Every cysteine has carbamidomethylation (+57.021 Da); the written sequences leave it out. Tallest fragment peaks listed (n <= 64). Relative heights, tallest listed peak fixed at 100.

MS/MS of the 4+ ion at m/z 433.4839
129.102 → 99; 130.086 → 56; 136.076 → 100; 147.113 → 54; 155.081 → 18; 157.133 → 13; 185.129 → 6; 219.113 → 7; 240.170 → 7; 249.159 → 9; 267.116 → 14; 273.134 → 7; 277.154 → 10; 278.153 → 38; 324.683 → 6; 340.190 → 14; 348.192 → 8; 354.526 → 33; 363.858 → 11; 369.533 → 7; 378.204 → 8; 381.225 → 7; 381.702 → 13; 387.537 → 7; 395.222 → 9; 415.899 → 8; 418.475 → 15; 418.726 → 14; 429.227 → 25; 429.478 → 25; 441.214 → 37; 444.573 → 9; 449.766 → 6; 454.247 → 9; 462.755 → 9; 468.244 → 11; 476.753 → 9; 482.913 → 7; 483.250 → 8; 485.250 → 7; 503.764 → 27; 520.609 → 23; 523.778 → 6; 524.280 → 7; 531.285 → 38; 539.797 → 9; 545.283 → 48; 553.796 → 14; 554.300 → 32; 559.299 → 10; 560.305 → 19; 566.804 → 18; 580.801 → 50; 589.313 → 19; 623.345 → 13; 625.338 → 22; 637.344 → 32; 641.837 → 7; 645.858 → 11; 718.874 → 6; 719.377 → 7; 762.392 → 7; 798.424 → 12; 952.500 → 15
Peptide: (carb)-KIDRHLYHALYMK (confidence 80%)
Observed mass: 1729.906 Da
Peak annotations:
- 129.102: y1-H2O
- 130.086: y1-NH3
- 136.076: Imm-Y
- 147.113: y1
- 157.133: int AL-CO
- 185.129: int AL
- 249.159: int LY-CO
- 277.154: int LY
- 278.153: y2
- 348.192: int ALY
- 369.533: b8 3+
- 381.702: y6 2+
- 395.222: b6-NH3 2+
- 429.227: precursor-NH3 4+
- 429.478: precursor-NH3 4+ isotope
- 441.214: y3
- 444.573: y10 3+
- 476.753: b7-NH3 2+
- 482.913: y11 3+
- 483.250: y11 3+ isotope
- 485.250: int LYHA
- 520.609: y12 3+
- 545.283: b8-NH3 2+
- 553.796: b8 2+
- 554.300: y4
- 580.801: b9-NH3 2+
- 589.313: b9 2+
- 625.338: y5
- 637.344: b10-NH3 2+
- 645.858: b10 2+
- 718.874: b11-NH3 2+
- 719.377: b11-NH3 2+ isotope
- 762.392: y6
- 952.500: b7-NH3

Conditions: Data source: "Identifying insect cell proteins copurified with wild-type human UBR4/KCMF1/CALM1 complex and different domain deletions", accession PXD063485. The material is from Trichoplusia ni. Recorded for this sample: strain: High Five cells; material: purified recombinant human UBR4/KCMF1/CALM1 complex with copurified insect proteins; extract: HisTrap affinity and size-exclusion purification. Digestion protease: trypsin. These are HCD spectra acquired on Orbitrap Exploris 480.